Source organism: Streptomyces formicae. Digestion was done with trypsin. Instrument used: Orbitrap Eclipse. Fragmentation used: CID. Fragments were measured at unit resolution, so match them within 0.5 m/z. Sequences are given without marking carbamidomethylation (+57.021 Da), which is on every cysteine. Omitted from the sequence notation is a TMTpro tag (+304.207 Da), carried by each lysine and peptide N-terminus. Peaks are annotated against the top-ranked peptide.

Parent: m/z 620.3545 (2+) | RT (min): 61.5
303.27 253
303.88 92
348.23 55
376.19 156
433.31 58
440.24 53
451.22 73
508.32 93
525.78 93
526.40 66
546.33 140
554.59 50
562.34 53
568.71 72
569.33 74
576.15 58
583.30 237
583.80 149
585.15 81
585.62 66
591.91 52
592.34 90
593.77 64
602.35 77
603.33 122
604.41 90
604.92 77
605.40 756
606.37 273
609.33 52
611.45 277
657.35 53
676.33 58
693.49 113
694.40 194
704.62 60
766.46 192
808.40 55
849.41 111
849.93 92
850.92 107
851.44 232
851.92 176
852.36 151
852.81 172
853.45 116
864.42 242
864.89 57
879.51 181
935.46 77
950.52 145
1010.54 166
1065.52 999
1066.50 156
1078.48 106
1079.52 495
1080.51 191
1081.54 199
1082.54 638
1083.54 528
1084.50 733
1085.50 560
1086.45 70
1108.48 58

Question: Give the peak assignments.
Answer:
694.40  y6
864.42  y8 +GI
376.19  b1 +A
433.31  b2 +G
546.33  b3 +I
603.33  b4 +G
766.46  b5 +Y
879.51  b6 +L
950.52  b7 +A
1065.52  b8 +D
676.33  y6-H2O
348.23  a1
611.45  p-H2O^2
1066.50  b8 13C

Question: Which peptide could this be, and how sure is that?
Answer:
1. AGIGYLADR (confident)